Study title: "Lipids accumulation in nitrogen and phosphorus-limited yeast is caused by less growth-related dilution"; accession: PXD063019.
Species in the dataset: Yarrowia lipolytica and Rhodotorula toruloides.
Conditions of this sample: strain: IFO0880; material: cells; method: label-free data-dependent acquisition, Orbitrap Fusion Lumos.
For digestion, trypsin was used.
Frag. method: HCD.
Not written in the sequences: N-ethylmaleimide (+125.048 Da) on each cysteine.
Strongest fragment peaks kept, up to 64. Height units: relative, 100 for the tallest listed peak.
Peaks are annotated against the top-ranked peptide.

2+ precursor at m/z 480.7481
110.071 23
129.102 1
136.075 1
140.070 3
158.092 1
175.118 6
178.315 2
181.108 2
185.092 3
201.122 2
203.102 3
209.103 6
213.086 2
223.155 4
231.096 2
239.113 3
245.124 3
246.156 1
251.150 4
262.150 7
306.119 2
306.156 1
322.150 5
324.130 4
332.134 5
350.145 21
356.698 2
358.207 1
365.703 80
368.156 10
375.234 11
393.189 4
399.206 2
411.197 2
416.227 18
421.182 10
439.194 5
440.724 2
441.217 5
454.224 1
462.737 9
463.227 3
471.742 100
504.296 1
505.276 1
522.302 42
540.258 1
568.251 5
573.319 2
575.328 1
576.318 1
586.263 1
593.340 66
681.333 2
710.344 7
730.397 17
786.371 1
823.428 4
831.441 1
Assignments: 110.071 imm H, 158.092 y1-NH3, 175.118 y1, 181.108 internal-HA-CO, 201.122 internal-LS, 203.102 a2, 209.103 internal-HA, 213.086 b2-H2O, 231.096 b2, 239.113 internal-TH, 245.124 y2-NH3, 262.150 y2, 350.145 b3-H2O, 356.698 y6-H2O²⁺, 358.207 y3-NH3, 365.703 y6²⁺, 368.156 b3, 375.234 y3, 411.197 a4, 416.227 y7²⁺, 421.182 b4-H2O, 439.194 b4, 471.742 precursor-H2O²⁺, 504.296 y4-H2O, 505.276 y4-NH3, 522.302 y4, 568.251 b5-H2O, 575.328 y5-H2O, 576.318 y5-NH3, 586.263 b5, 593.340 y5, 681.333 b6-H2O, 730.397 y6, 786.371 b7, 831.441 y7
First choice: ETHAFLSR [99%]
Modified residues: none | Calculated mass: 959.4825 Da | Precursor mass error: -0.9 ppm | Explained intensity: 86% | Bonds covered: 7 of 7 | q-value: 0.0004 | Order taken from the database: none